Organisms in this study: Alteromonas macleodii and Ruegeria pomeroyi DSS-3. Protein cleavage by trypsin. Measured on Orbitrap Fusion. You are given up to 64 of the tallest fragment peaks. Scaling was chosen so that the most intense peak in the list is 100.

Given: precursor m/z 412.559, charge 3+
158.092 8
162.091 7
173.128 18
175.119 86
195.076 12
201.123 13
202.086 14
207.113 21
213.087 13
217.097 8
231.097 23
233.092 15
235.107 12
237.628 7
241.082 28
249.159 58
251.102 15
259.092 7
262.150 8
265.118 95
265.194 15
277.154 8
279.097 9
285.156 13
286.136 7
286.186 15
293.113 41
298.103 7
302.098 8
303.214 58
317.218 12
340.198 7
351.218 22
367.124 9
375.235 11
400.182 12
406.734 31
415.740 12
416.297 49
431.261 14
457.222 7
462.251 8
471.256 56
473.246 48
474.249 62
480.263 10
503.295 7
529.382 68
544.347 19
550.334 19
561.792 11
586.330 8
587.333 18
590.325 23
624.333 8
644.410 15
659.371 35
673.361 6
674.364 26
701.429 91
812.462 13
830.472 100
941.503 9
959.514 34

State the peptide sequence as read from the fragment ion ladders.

The precursor at m/z 412.559, charge 3+, has a neutral mass of 1234.655 Da.

y ladder, read from the C-terminal end, beginning with water plus a proton (19.018):
y1 175.119: +156.101 = R
y2 303.214: +128.095 = K
y3 416.297: +113.083 = L/I
y4 529.382: +113.085 = L/I
y5 644.410: +115.028 = D
y6 701.429: +57.019 = G
y7 830.472: +129.043 = E
y8 959.514: +129.042 = E
How far from the last y ion to MH+? 276.15 = a gap that could be L/I + Y

Result: [gap 276.15]EEGDLLKR, incomplete where a mass is shown. Any L could be I.

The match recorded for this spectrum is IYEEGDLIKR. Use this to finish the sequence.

The gap of 276.15 is IY, calculated 276.147.
Its calculated mass is 1234.656 Da, and the precursor gives 1234.655.

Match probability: 99%
Fragment ions: 158.09 [y1-NH3], 175.12 [y1], 231.10 [internal EE-CO], 241.08 [internal EE-H2O], 249.16 [a2], 259.09 [internal EE], 265.12 [internal YE-CO], 265.19 [y4^2], 277.15 [b2], 286.19 [y2-NH3], 293.11 [internal YE], 302.10 [internal EGD], 303.21 [y2], 351.22 [y6^2], 406.73 [y7-H2O^2], 415.74 [y7^2], 416.30 [y3], 471.26 [y8-H2O^2], 480.26 [y8^2], 529.38 [y4], 561.79 [y9^2], 644.41 [y5], 701.43 [y6], 812.46 [y7-H2O], 830.47 [y7], 941.50 [y8-H2O], 959.51 [y8]